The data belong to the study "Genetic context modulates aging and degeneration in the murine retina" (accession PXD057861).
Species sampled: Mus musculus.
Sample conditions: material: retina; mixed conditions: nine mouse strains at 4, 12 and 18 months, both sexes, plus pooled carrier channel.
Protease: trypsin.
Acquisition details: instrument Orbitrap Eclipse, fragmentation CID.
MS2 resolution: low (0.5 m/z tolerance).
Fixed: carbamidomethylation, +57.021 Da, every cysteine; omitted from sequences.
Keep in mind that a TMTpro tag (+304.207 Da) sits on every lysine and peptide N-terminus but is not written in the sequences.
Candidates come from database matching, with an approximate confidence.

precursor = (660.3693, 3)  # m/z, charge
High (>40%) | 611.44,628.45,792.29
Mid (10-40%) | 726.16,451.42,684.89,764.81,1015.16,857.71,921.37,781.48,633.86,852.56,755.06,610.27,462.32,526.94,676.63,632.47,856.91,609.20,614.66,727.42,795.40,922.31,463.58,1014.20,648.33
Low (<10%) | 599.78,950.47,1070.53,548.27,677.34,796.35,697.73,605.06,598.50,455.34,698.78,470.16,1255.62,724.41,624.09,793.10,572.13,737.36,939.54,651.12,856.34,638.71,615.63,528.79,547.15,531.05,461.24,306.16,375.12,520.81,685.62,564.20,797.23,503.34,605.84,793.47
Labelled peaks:
- 451.42: y1 +K
- 611.44: y2 +C
- 306.16: y2²⁺
- 724.41: y3 +L
- 781.48: y4 +G
- 455.34: y5²⁺ +Q
- 520.81: y6²⁺ +M
- 632.47: b3 +TLI
- 852.56: b5 +GY
- 939.54: b6 +S
- 1070.53: b7 +M
- 599.78: b8²⁺ +Q
- 1255.62: b9 +G
- 628.45: b9²⁺
- 684.89: b10²⁺ +L
- 764.81: b11²⁺ +C
- 526.94: b7-H2O²⁺
Best candidate: TLIGYSMQGLCK
How sure: confident, 99%
Molecular formula: C75[13C]14H149N17[15N]4O24S2
Theoretical neutral mass: 1978.0877 Da
Mass error: -0.8 ppm
Matched intensity: 43%
Bonds covered: 8 of 11
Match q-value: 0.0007
From protein: Solute carrier family 25 member 3 (Slc25a3, Q8VEM8)
Location: 121-132
Specificity: one end was not made by the enzyme